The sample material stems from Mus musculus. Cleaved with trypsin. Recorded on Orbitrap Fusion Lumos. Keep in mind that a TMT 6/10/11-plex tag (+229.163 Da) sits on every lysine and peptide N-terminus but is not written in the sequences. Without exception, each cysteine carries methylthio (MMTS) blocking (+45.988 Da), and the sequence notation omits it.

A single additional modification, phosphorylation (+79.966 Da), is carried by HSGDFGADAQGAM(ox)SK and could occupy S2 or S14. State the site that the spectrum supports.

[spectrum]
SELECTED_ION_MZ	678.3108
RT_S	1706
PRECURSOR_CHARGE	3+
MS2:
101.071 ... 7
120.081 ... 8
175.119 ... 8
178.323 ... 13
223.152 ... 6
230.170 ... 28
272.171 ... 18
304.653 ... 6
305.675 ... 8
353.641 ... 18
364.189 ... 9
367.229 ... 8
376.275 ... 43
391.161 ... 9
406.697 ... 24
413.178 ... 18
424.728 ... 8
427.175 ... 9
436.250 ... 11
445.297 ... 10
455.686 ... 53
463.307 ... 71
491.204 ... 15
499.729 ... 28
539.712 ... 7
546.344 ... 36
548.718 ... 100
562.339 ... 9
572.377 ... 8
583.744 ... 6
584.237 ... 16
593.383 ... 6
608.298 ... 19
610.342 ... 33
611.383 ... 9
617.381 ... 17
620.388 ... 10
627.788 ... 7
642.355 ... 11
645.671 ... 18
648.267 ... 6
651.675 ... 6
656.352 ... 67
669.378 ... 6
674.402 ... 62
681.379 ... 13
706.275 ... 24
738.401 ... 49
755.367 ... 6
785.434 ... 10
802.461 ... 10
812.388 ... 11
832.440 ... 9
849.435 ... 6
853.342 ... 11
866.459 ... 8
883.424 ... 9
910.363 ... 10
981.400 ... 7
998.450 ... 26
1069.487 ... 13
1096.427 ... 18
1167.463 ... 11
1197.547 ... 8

It sits on S2: HS(ph)GDFGADAQGAM(ox)SK. When tested against b6++ at 455.686, y2+ at 463.307 and b8++ at 548.718, the placement at S2 holds and the placement at S14 does not.

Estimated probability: 0.99
What each peak is: 376.275 (y1+); 463.307 (y2+); 610.342 (y3+); 305.675 (y3++); 681.379 (y4+); 738.401 (y5+); 866.459 (y6+); 367.229 (b1+); 706.275 (b4+); 353.641 (b4++); 853.342 (b5+); 427.175 (b5++); 910.363 (b6+); 455.686 (b6++); 981.400 (b7+); 491.204 (b7++); 1096.427 (b8+); 548.718 (b8++); 1167.463 (b9+); 584.237 (b9++); 648.267 (b10++); 445.297 (y2-H2O+); 223.152 (y2-H2O++); 546.344 (y3-CH4SO+); 617.381 (y4-CH4SO+); 674.402 (y5-CH4SO+); 802.461 (y6-CH4SO+); 849.435 (y6-NH3+); 424.728 (y6-H2O++); 436.250 (b2-H3PO4+); 608.298 (b4-H3PO4+); 304.653 (b4-H3PO4++); 755.367 (b5-H3PO4+); 812.388 (b6-H3PO4+); 406.697 (b6-H3PO4++); 883.424 (b7-H3PO4+); 998.450 (b8-H3PO4+); 499.729 (b8-H3PO4++); 539.712 (b8-H2O++); 1069.487 (b9-H3PO4+); 1197.547 (b10-H3PO4+); 627.788 (b11-H3PO4++); 391.161 (int DFGA); 101.071 (imm(Q)); 120.081 (imm(F)); 230.170 (whole tag)